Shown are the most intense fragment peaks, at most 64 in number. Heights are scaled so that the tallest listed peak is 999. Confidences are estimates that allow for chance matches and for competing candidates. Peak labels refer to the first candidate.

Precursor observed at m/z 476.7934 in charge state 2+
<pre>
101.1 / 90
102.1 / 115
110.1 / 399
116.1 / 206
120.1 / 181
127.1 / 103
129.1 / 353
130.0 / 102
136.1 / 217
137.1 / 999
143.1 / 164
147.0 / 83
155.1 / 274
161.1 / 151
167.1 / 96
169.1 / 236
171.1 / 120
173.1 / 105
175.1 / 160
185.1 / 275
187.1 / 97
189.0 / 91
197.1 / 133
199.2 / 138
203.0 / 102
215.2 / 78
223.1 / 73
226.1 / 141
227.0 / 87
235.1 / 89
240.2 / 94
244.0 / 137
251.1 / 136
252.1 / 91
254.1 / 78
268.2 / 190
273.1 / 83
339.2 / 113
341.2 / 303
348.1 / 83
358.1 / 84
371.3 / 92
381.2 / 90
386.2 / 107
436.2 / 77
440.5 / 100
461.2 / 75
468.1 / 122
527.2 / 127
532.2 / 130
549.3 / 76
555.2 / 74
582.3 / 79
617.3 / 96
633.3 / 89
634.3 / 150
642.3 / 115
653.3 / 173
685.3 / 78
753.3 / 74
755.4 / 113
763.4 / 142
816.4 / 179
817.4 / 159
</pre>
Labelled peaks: 155.1 (y1 +K(+8)), 268.2 (y2 +L), 381.2 (y3 +L), 582.3 (y5 +SN), 653.3 (y6 +A), 816.4 (y7 +Y), 371.3 (b3 +K(+8)YA), 685.3 (b6 +SNL), 137.1 (y1-H2O), 251.1 (y2-NH3), 555.2 (b5-NH3), 468.1 (precursor-H2O 2+), 136.1 (imm Y)
Assignment: K(+8)YASNLLK(+8), high
Modifications: a heavy SILAC label on K1 and a heavy SILAC label on K8; Formula: C31[13C]12H73N7[15N]4O12; Error: -0.2 ppm; Explained intensity: 29%; Organism: Homo sapiens; Measured neutral mass: 951.572 Da

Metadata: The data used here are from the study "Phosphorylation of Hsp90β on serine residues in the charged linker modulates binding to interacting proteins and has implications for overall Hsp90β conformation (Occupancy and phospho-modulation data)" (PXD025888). The sample was prepared from Homo sapiens. Instrument: Orbitrap Fusion. Low-resolution MS/MS; allow 0.5 m/z on fragment masses.